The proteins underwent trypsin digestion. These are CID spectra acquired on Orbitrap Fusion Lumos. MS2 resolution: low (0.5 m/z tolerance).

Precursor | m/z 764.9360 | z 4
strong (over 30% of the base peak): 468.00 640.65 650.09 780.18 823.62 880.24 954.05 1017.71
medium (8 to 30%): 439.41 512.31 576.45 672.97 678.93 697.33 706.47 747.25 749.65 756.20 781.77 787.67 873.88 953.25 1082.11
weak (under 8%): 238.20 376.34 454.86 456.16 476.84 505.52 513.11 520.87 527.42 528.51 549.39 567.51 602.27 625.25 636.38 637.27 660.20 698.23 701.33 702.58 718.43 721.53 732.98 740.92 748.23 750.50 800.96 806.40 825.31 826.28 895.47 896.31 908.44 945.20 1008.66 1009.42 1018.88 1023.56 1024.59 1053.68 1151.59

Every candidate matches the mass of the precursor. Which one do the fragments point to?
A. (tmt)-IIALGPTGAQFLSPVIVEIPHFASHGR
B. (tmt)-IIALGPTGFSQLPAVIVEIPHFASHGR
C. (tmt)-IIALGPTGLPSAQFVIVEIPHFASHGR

Option: A; peptide: (tmt)-IIALGPTGAQFLSPVIVEIPHFASHGR. Matched b and y ions per candidate: 22 for A, 12 for B and 12 for C.

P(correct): 99%
Peak annotations: 908.44: y8, 780.18: y14++, 823.62: y15++, 880.24: y16++, 953.25: y17++, 1017.71: y18++, 678.93: y18+++, 787.67: y22+++, 640.65: b4, 697.33: b5, 1023.56: b9, 512.31: b9++, 1151.59: b10, 650.09: b11++, 706.47: b12++, 672.97: y18-H2O+++ or y12-H2O++, 698.23: b5 13C, 1024.59: b9 13C